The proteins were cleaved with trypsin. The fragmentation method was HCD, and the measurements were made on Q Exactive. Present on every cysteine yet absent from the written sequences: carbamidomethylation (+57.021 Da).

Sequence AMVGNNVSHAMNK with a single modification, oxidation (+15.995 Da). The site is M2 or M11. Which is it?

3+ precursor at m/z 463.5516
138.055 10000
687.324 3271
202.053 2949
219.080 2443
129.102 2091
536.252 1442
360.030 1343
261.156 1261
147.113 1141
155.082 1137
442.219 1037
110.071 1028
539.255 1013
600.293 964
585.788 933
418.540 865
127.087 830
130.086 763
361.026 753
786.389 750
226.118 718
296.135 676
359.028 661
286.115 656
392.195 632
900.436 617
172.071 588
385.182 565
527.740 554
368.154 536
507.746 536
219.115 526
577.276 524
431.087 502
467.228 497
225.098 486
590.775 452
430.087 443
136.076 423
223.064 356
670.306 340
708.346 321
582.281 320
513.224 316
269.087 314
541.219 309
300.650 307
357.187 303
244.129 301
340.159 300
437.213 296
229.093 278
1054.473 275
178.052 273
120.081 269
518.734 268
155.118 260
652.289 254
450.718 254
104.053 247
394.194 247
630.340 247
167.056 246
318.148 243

Evidence: b2 at 219.080, y10^2+ at 536.252 and y6 at 687.324. Fits M2. Does not fit M11. M2 is the site: AM[Oxidation]VGNNVSHAMNK.

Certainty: 0.99
Peaks accounted for: 147.113 is y1, 261.156 is y2, 392.195 is y3, 600.293 is y5, 300.650 is y5^2+, 687.324 is y6, 786.389 is y7, 900.436 is y8, 450.718 is y8^2+, 507.746 is y9^2+, 536.252 is y10^2+, 585.788 is y11^2+, 219.080 is b2, 318.148 is b3, 129.102 is y1-H2O, 130.086 is y1-NH3, 244.129 is y2-NH3, 1054.473 is y10-NH3, 527.740 is y10-NH3^2+, 577.276 is y11-NH3^2+, 155.082 is b2-CH4SO, 539.255 is b6-CH4SO, 442.219 is prec-CH4SO^3+, 286.115 is internal-GNN, 296.135 is internal-SHA, 385.182 is internal-VGNN, 104.053 is immonium M, 110.071 is immonium H